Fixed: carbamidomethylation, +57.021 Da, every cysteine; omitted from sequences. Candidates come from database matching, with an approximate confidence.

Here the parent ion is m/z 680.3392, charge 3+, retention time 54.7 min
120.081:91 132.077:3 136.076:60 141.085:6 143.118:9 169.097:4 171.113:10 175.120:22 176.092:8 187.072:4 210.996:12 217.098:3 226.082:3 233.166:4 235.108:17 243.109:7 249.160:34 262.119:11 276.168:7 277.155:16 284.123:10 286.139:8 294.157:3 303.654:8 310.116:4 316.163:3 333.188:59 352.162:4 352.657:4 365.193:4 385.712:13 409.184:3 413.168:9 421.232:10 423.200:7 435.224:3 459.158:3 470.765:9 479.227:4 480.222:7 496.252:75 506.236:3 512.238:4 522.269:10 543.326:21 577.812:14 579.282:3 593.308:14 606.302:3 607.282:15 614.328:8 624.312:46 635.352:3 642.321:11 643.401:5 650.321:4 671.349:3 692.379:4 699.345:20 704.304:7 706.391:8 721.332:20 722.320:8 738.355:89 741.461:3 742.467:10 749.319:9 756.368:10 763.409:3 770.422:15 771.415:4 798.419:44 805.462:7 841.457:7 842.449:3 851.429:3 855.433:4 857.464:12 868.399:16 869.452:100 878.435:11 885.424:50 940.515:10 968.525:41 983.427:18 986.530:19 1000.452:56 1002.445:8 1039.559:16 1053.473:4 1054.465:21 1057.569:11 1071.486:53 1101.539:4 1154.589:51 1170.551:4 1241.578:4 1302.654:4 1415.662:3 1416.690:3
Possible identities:
1) YLLDHGVAVADFNQYGTR: very strong, 99%
Molecular formula: C92H135N25O28
Calculated mass: 2037.9908 Da
Error: +2.4 ppm
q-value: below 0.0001
From protein: Aconitate hydratase (acnA, Q57FS8)
Taxon: Brucella abortus
Observed mass: 2037.996 Da
Stretches of unproven order: Y1-L2, L3-H5
Labelled peaks: 120.08: immonium F; 136.08: immonium Y; 143.12: internal VA-CO; 171.11: internal VA; 175.12: y1; 187.07: internal AD; 243.11: internal NQ; 249.16: a2; 262.12: internal FN; 276.17: y2; 277.16: b2; 286.14: internal VAD; 294.16: internal HGV; 303.65: y5-H2O²⁺; 310.12: internal DHG; 316.16: y3-NH3; 333.19: y3; 365.19: internal HGVA; 409.18: internal DHGV; 423.20: internal LDHG; 435.22: b8²⁺; 479.23: y4-NH3; 496.25: y4; 606.30: y5-H2O; 607.28: y5-NH3; 614.33: a5; 624.31: y5; 642.32: b5; 671.35: a6; 699.35: b6; 721.33: y6-NH3; 738.36: y6; 770.42: a7; 798.42: b7; 841.46: a8; 868.40: y7-NH3; 869.45: b8; 885.42: y7; 968.53: b9; 983.43: y8-NH3; 1000.45: y8; 1039.56: b10; 1053.47: y9-H2O; 1054.47: y9-NH3; 1071.49: y9; 1154.59: b11; 1170.55: y10; 1241.58: y11

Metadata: Organism: Brucella abortus. Sample conditions: strain: 104-M; material: cells. Protease used: trypsin. Acquisition instrument: Q Exactive.